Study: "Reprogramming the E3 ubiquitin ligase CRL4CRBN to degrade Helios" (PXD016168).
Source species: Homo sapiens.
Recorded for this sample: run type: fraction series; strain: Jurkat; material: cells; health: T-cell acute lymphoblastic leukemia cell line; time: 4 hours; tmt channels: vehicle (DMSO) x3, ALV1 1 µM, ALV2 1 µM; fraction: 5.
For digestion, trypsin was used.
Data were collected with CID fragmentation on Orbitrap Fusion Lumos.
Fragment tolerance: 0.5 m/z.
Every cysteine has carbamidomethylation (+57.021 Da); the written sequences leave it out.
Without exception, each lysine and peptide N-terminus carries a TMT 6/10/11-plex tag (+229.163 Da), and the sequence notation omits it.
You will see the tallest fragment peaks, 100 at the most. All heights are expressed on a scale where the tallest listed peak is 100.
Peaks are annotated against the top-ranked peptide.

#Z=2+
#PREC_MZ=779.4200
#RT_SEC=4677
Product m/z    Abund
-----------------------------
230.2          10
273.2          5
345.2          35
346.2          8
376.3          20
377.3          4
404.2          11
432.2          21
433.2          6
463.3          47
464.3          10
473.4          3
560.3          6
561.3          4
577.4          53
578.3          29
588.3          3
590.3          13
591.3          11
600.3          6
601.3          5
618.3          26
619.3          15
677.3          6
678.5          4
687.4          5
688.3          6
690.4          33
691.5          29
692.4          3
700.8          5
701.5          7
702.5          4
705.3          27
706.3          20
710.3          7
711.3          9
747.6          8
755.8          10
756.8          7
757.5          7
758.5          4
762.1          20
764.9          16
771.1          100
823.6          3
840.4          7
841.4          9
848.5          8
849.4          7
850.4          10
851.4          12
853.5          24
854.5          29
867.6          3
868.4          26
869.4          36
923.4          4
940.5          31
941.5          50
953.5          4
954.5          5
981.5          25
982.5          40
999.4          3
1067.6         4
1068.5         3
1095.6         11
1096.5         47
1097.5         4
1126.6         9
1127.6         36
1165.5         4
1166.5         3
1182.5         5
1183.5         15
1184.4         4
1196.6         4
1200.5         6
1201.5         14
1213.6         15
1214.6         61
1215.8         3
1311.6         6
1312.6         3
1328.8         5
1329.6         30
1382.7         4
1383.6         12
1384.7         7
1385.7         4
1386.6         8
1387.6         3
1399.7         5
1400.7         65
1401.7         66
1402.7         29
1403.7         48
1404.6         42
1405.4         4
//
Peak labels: 345.2 (b1); 376.3 (y1); 377.3 (y1 M+1); 404.2 (a2); 432.2 (b2); 433.2 (b2 M+1); 463.3 (y2); 464.3 (y2 M+1); 560.3 (y3-17); 577.4 (y3); 590.3 (a3); 600.3 (b3-18); 618.3 (b3); 677.3 (a4); 687.4 (b4-18); 690.4 (y4); 705.3 (b4); 840.4 (a5); 850.4 (b5-18); 853.5 (y5); 868.4 (b5); 923.4 (y6-17); 940.5 (y6); 953.5 (a6); 981.5 (b6); 1067.6 (a7); 1095.6 (b7); 1126.6 (y7); 1165.5 (b8-17); 1166.5 (b8-17 M+1); 1182.5 (b8); 1196.6 (y8-17); 1213.6 (y8)
Match: DSWSYINSK
Confidence in the match: secure, 99%
Could also be: nothing close
Molecular formula: C65[13C]8H110N14[15N]2O21
Error: +0.9 ppm
Matched intensity: 32%
Backbone bonds with an ion: 8 of 8
From protein: Integrin alpha-4 (ITGA4, P13612)
Protein positions: 1020-1028
Organism: Homo sapiens
Observed mass: 1556.825 Da
Residues the ladder does not order: none